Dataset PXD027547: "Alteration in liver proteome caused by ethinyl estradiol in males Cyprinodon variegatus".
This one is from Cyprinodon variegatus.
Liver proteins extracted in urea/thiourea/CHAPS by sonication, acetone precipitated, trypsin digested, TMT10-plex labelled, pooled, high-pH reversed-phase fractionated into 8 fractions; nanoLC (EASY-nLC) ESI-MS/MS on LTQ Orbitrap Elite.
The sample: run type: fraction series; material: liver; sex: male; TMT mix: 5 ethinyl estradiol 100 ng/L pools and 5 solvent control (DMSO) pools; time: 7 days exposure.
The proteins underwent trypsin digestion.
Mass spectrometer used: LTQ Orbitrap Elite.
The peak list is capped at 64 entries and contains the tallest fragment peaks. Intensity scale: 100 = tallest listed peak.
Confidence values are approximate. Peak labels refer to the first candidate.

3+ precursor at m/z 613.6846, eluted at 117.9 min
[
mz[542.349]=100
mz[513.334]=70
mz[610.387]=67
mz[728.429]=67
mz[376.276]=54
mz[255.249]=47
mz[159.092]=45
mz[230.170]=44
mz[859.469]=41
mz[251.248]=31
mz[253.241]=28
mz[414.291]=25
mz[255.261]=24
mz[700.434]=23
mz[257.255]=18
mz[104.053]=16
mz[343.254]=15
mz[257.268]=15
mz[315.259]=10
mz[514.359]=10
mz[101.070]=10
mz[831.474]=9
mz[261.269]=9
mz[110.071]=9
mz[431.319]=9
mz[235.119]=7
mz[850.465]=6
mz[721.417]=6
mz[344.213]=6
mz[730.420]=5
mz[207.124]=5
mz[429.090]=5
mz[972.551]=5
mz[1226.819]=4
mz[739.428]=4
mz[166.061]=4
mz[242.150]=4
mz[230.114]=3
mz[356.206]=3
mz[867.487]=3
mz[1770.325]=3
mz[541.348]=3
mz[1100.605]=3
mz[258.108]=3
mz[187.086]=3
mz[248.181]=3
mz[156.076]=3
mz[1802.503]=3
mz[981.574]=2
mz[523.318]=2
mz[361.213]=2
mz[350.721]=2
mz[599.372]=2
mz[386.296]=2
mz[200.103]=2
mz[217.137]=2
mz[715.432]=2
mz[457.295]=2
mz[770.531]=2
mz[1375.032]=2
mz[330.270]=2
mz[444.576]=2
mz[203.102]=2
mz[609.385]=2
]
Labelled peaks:
- y1+ +K(tmt), 376.276
- y2+ +H, 513.334
- y3+ +P, 610.387
- y4+ +E, 739.428
- y5+ +Q, 867.487
- b1+ +(tmt)-I, 343.254
- b2+ +A, 414.291
- b3+ +Q, 542.349
- b4+ +W, 728.429
- b5+ +M, 859.469
- b6+ +I, 972.551
- b7+ +Q, 1100.605
- y4-H2O+, 721.417
- y4-H2O++, 361.213
- y5-NH3+, 850.465
- a1+, 315.259
- a2+, 386.296
- a3+, 514.359
- a4+, 700.434
- a5+, 831.474
- int(AQ), 200.103
- int(PH-CO), 207.124
- int(QE-CO), 230.114
- int(PH), 235.119
- int(IQ), 242.150
- int(QE), 258.108
- immonium Q, 101.070
- immonium M, 104.053
- immonium H, 110.071
- immonium W, 159.092
- intact tag, 230.170
Possible peptides:
  (tmt)-IAQWMIQEPHK(tmt) [99%]
Elemental formula: C79[13C]8H137N19[15N]2O20S | Calculated monoisotopic mass: 1838.0279 Da | Precursor mass error: +2.2 ppm | Intensity explained: 72% | Backbone bonds with an ion: 10 of 10 | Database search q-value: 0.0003 | Observed mass: 1838.032 Da | Order not fixed by the main ion series: none